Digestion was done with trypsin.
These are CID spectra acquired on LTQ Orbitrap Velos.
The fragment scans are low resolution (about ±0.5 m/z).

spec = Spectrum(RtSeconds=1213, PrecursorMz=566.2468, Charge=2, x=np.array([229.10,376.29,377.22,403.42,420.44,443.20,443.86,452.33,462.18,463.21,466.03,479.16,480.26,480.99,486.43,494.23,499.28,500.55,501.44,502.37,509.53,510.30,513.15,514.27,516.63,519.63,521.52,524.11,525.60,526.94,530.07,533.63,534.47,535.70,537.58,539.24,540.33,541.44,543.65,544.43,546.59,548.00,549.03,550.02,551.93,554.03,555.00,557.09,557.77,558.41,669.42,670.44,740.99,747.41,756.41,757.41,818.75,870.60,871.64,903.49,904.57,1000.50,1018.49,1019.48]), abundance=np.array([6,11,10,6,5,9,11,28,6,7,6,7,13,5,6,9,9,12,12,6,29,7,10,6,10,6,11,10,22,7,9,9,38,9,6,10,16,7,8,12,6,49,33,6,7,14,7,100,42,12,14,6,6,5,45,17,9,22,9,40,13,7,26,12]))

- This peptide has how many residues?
  Residue count: 9.

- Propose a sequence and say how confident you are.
  IDM(+15.99)SEYTEK
Confidence: 0.99

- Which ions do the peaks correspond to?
  * 557.09 = precursor-H2O²⁺
* 756.41 = y6
* 903.49 = y7
* 452.33 = y7²⁺
* 1018.49 = y8
* 757.41 = y6 isotope
* 540.33 = y4
* 669.42 = y5
* 904.57 = y7 isotope
* 1019.48 = y8 isotope
* 376.29 = b3
* 463.21 = b4
* 1000.50 = y8-H2O
* 541.44 = y4 isotope
* 670.44 = y5 isotope
* 229.10 = b2

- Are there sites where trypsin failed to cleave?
  There are none.

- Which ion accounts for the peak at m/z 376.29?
  m/z 376.29 is identified as b3, representing the first 3 residues (IDM), charge 1+.